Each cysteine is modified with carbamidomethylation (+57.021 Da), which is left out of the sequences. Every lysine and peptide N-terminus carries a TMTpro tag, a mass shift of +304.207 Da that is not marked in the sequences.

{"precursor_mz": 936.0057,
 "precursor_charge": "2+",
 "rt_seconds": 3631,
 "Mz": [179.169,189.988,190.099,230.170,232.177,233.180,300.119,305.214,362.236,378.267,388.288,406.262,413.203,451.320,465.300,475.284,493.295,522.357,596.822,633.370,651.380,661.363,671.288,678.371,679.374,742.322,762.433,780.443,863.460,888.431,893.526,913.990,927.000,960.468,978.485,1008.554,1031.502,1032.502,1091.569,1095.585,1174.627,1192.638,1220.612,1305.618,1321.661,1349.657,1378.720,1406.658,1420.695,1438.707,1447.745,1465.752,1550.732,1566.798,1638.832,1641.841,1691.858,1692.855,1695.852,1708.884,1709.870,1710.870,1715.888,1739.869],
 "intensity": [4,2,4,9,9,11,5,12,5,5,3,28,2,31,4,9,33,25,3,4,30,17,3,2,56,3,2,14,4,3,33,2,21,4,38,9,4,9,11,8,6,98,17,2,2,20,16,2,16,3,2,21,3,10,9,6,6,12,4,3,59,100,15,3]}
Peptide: TSWPSDLEEAK - 99%
Mods: only the fixed ones | Precursor error: -0.0 ppm | Share of listed intensity explained: 66% | Backbone bonds with an ion: 10 of 10 | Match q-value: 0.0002 | Species: Mus musculus | Measured neutral mass: 1869.997 Da
Assigned peaks: y(1)+ 451.320; y(2)+ 522.357; y(4)+ 780.443; y(5)+ 893.526; y(6)+ 1008.554; y(7)+ 1095.585; y(8)+ 1192.638; y(8)++ 596.822; y(9)+ 1378.720; y(10)+ 1465.752; b(1)+ 406.262; b(2)+ 493.295; b(3)+ 679.374; b(5)+ 863.460; b(6)+ 978.485; b(7)+ 1091.569; b(8)+ 1220.612; b(9)+ 1349.657; b(10)+ 1420.695; y(4)-H2O+ 762.433; y(8)-H2O+ 1174.627; y(10)-H2O+ 1447.745; b(2)-H2O+ 475.284; b(3)-H2O+ 661.363; b(6)-H2O+ 960.468; a(1)+ 378.267; a(2)+ 465.300; a(3)+ 651.380; a(9)+ 1321.661; p-H2O++ 927.000; internal PSD 300.119; internal PSDL 413.203; internal PSDLEE 671.288; tag ion 305.214

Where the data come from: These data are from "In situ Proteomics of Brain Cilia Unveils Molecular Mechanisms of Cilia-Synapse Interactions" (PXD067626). Source organism: Mus musculus. Protease used: trypsin. Acquired with HCD fragmentation.